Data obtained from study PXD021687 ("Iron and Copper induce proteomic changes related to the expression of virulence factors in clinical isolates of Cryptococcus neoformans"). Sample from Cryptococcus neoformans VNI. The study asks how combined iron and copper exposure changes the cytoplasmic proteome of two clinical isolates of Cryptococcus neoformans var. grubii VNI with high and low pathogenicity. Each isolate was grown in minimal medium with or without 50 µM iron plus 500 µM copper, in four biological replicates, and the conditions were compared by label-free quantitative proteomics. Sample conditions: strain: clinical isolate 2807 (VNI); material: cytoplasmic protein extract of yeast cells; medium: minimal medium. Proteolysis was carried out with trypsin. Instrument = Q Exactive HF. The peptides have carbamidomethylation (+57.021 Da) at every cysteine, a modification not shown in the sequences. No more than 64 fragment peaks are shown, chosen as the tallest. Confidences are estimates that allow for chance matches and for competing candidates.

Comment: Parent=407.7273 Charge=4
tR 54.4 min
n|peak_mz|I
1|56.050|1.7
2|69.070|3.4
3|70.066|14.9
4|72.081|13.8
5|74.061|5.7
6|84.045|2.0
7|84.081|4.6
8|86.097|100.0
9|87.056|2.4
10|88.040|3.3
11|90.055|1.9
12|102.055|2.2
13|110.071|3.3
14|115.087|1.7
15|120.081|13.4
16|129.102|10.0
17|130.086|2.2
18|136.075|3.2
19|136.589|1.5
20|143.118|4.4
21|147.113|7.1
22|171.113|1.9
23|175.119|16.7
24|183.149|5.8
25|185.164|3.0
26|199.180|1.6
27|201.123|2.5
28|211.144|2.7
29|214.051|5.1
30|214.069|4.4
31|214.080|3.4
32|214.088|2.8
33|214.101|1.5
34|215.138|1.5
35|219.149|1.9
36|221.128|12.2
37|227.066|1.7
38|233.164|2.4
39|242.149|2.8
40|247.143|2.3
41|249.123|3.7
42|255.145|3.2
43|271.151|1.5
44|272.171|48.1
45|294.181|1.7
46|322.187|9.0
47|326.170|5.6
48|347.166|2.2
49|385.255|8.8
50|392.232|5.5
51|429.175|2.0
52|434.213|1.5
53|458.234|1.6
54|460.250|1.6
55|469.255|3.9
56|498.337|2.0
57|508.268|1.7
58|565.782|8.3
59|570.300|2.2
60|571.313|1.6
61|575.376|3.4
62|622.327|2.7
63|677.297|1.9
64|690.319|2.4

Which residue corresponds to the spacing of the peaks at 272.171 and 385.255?
Gap 113.084: leucine or isoleucine (L/I), residue mass 113.084.

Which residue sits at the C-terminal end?
The residue is arginine (R).

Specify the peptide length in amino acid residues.
Peptide length = 13 residues.

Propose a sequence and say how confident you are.
1. NRYNEKPIDILPR (confidence 0.99)

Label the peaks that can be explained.
- y1, 175.119
- y2, 272.171
- y2^2+, 136.589
- y3, 385.255
- y4, 498.337
- b2, 271.151
- b3, 434.213
- b5, 677.297
- b8^2+, 508.268
- b9^2+, 565.782
- b10^2+, 622.327
- y2-17, 255.145
- a1, 87.056
- internal-PI-28, 183.149
- internal-PI, 211.144
- internal-PID, 326.170
- imm(P), 70.066
- imm(E-18), 84.045
- imm(K-17), 84.081
- imm(L/I), 86.097
- imm(D), 88.040
- imm(E), 102.055
- imm(Y), 136.075